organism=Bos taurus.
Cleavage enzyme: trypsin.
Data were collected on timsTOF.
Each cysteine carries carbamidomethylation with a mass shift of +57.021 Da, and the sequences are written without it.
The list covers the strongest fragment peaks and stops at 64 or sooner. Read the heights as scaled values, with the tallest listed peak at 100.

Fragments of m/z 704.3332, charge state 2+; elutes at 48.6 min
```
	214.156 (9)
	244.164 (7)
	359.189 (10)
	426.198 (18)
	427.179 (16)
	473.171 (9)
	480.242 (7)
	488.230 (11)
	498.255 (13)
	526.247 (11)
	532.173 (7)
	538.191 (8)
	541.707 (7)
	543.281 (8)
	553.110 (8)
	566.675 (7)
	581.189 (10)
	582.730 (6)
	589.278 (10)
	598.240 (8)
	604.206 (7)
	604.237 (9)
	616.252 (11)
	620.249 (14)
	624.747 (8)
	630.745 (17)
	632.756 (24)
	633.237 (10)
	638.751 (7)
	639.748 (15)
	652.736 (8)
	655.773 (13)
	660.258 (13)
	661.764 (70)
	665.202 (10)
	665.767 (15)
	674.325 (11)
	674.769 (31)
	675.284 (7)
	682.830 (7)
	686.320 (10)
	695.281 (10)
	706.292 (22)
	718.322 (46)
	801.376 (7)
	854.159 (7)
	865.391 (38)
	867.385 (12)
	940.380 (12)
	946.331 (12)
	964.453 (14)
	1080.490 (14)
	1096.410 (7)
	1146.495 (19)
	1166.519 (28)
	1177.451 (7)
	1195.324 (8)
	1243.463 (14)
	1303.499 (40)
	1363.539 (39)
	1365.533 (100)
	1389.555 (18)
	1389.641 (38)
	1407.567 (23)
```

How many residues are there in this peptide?
It contains 12 residues.

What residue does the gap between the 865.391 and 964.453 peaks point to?
Gap: 99.062 | Match: valine (V) | Residue mass: 99.068

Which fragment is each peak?
244.164 [y2+], 359.189 [y3+], 488.230 [y4+], 589.278 [y5+], 718.322 [y6+], 865.391 [y7+], 964.453 [y8+], 1166.519 [y10+], 543.281 [b5+], 426.198 [b4-H2O+], 427.179 [b4-NH3+], 526.247 [b5-NH3+], 801.376 [b7-H2O+], 1146.495 [b10-H2O+], 214.156 [a2+]

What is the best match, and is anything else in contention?
  QLSDVFETEDPK (confident)

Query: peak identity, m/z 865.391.
For m/z 865.391, the assignment is y7+: the last 7 residues (FETEDPK), charge 1+.

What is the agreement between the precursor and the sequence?
The calculated m/z comes out at 704.3355, for an error of -3.3 ppm.

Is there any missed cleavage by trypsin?
None.

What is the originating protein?
Cell division cycle associated 3 (CDCA3, Q3T0V6), residues 91 to 102.